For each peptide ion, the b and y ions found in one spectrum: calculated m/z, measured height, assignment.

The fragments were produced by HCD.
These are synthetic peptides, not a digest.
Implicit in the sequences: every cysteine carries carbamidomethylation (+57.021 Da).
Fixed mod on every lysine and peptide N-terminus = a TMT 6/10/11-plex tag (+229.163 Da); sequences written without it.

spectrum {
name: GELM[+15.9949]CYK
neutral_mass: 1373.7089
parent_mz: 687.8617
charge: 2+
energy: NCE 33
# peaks
#1 (287.192 23) (b1)
#2 (376.276 59) (y1)
#3 (416.234 100) (b2)
#4 (529.318 51) (b3)
#5 (539.339 43) (y2)
#6 (676.354 14) (b4)
#7 (699.370 55) (y3)
#8 (836.384 8) (b5)
#9 (846.405 13) (y4)
#10 (959.489 11) (y5)
#11 (999.448 10) (b6)
}

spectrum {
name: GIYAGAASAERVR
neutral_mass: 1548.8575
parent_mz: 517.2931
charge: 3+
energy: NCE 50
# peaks
#1 (175.119 79) (y1)
#2 (215.648 9) (y3^2+)
#3 (274.187 19) (y2)
#4 (280.169 2) (y4^2+)
#5 (287.192 59) (b1)
#6 (400.276 100) (b2)
#7 (430.288 6) (y3)
#8 (563.339 89) (b3)
#9 (575.802 3) (y11^2+)
#10 (630.368 4) (y5)
#11 (632.344 5) (y12^2+)
#12 (634.376 33) (b4)
#13 (691.398 63) (b5)
#14 (717.400 5) (y6)
#15 (762.435 12) (b6)
#16 (788.437 3) (y7)
#17 (833.472 3) (b7)
#18 (859.474 3) (y8)
#19 (916.496 2) (y9)
#20 (987.533 4) (y10)
}

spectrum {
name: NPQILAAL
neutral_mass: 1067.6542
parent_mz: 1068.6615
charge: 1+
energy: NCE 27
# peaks
#1 (344.213 70) (b1)
#2 (441.266 5) (b2)
#3 (500.344 2) (y5)
#4 (569.324 43) (b3)
#5 (682.409 94) (b4)
#6 (725.456 33) (y7)
#7 (795.493 99) (b5)
#8 (866.530 100) (b6)
#9 (937.567 78) (b7)
}

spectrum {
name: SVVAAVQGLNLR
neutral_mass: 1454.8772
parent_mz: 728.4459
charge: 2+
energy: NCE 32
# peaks
#1 (175.119 50) (y1)
#2 (288.203 10) (y2)
#3 (317.202 74) (b1)
#4 (402.246 7) (y3)
#5 (416.271 100) (b2)
#6 (471.280 42) (y9^2+)
#7 (515.339 94) (b3)
#8 (572.352 23) (y5)
#9 (586.376 66) (b4)
#10 (657.413 79) (b5)
#11 (700.410 31) (y6)
#12 (756.482 54) (b6)
#13 (799.478 25) (y7)
#14 (870.516 40) (y8)
#15 (884.540 25) (b7)
#16 (941.562 88) (b8)
#17 (1040.621 64) (y10)
#18 (1054.646 12) (b9)
#19 (1139.690 36) (y11)
#20 (1168.689 13) (b10)
#21 (1281.773 13) (b11)
}

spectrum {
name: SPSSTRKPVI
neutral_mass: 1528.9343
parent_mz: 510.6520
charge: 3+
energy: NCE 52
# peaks
#1 (132.102 4) (y1)
#2 (231.170 34) (y2)
#3 (317.202 100) (b1)
#4 (328.223 8) (y3)
#5 (414.255 3) (b2)
#6 (423.238 11) (b6^2+)
#7 (501.287 28) (b3)
#8 (558.851 2) (y8^2+)
#9 (588.319 19) (b4)
#10 (607.377 5) (y9^2+)
#11 (685.481 5) (y4)
#12 (689.367 8) (b5)
#13 (845.468 12) (b6)
}

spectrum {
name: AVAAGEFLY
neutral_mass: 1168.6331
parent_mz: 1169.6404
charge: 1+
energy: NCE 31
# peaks
#1 (295.165 1) (y2)
#2 (301.207 37) (b1)
#3 (400.276 53) (b2)
#4 (471.313 65) (b3)
#5 (542.350 48) (b4)
#6 (599.371 29) (b5)
#7 (728.414 100) (b6)
#8 (875.482 78) (b7)
#9 (988.567 38) (b8)
}

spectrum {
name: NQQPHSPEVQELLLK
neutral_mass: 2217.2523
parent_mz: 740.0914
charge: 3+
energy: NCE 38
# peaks
#1 (344.213 15) (b1)
#2 (376.276 90) (y1)
#3 (417.725 54) (b5^2+)
#4 (461.241 58) (b6^2+)
#5 (472.272 32) (b2)
#6 (489.360 72) (y2)
#7 (509.767 12) (b7^2+)
#8 (574.288 38) (b8^2+)
#9 (600.330 100) (b3)
#10 (602.444 51) (y3)
#11 (623.823 14) (b9^2+)
#12 (687.852 11) (b10^2+)
#13 (697.383 6) (b4)
#14 (715.528 25) (y4)
#15 (752.373 13) (b11^2+)
#16 (808.915 3) (b12^2+)
#17 (834.442 18) (b5)
#18 (844.570 16) (y5)
#19 (865.457 1) (b13^2+)
#20 (921.474 14) (b6)
#21 (972.629 10) (y6)
#22 (1071.698 5) (y7)
#23 (1147.569 1) (b8)
#24 (1200.740 1) (y8)
#25 (1297.793 5) (y9)
#26 (1384.825 1) (y10)
}

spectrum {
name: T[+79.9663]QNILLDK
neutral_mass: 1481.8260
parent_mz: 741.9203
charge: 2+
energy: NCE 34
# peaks
#1 (376.276 100) (y1)
#2 (411.184 26) (b1)
#3 (491.303 27) (y2)
#4 (539.243 2) (b2)
#5 (604.387 27) (y3)
#6 (653.286 8) (b3)
#7 (717.471 36) (y4)
#8 (766.370 7) (b4)
#9 (830.555 9) (y5)
#10 (879.454 5) (b5)
#11 (944.598 10) (y6)
#12 (992.538 3) (b6)
#13 (1072.656 14) (y7)
#14 (1107.565 7) (b7)
}

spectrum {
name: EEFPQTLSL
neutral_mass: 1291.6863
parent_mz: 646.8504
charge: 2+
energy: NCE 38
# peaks
#1 (132.102 5) (y1)
#2 (219.134 16) (y2)
#3 (359.213 5) (b1)
#4 (488.255 27) (b2)
#5 (635.324 100) (b3)
#6 (732.377 4) (b4)
#7 (860.435 20) (b5)
#8 (934.488 1) (y8)
#9 (961.483 11) (b6)
#10 (1074.567 1) (b7)
}

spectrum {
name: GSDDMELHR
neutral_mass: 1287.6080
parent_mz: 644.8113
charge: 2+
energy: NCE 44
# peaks
#1 (175.119 98) (y1)
#2 (287.192 8) (b1)
#3 (312.178 16) (y2)
#4 (374.224 6) (b2)
#5 (425.262 29) (y3)
#6 (489.251 37) (b3)
#7 (554.305 6) (y4)
#8 (604.278 100) (b4)
#9 (685.345 46) (y5)
#10 (735.318 31) (b5)
#11 (800.372 23) (y6)
#12 (864.361 77) (b6)
#13 (977.445 21) (b7)
}